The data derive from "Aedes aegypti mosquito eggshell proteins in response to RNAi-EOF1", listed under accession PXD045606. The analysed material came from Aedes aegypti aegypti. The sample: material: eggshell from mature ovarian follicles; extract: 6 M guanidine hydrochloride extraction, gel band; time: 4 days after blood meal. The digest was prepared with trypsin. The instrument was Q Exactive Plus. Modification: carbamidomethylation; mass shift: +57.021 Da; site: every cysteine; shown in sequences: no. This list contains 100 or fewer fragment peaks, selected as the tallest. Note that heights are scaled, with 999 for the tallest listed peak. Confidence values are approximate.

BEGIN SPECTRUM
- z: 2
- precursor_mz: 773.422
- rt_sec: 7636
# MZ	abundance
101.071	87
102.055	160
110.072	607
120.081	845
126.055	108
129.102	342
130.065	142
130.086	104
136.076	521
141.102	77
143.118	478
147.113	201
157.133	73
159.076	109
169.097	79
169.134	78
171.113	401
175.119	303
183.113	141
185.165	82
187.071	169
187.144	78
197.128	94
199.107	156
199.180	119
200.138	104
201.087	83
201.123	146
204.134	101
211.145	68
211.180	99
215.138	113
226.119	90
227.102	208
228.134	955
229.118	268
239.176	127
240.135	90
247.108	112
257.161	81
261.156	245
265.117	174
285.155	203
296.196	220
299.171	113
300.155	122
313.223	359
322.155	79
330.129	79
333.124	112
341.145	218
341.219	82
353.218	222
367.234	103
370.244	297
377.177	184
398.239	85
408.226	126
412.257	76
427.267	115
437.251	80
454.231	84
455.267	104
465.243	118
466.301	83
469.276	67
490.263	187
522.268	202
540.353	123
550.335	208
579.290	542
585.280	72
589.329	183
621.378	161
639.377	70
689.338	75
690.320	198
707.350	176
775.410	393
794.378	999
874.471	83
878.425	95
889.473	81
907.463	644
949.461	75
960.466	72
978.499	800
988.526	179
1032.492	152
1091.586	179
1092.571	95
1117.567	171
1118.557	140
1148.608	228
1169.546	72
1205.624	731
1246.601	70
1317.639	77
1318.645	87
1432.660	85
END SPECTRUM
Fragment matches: y1 +K at 147.113, y2 +G at 204.134, y3 +G at 261.156, y4 +F at 408.226, y5 +G at 465.243, y6 +G at 522.268, y7 +G at 579.290, y8 +Q at 707.350, y9 +S at 794.378, y10 +L at 907.463, y10 2+ at 454.231, y11 +A at 978.499, y12 +L at 1091.586, y13 +G at 1148.608, y14 +G at 1205.624, b2 +GL at 171.113, b3 +G at 228.134, b4 +L at 341.219, b5 +G at 398.239, b6 +G at 455.267, b8 +LA at 639.377, y1-H2O at 129.102, y1-NH3 at 130.086, y8-NH3 at 690.320, b6-H2O at 437.251, b7-H2O at 550.335, b8-H2O at 621.378, a2 at 143.118, a3 at 200.138, a4 at 313.223, a5 at 370.244, a6 at 427.267, internal LS-H2O at 183.113, internal LS at 201.123, internal GLGG at 285.155, internal GGLA at 299.171, immonium Q at 101.071, immonium F at 120.081
Ranked matches:
1. GLGLGGLALSQGGGFGGK: almost certain, 99%
Chemical formula: C68H112N20O21; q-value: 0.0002; Precursor neutral mass: 1544.829 Da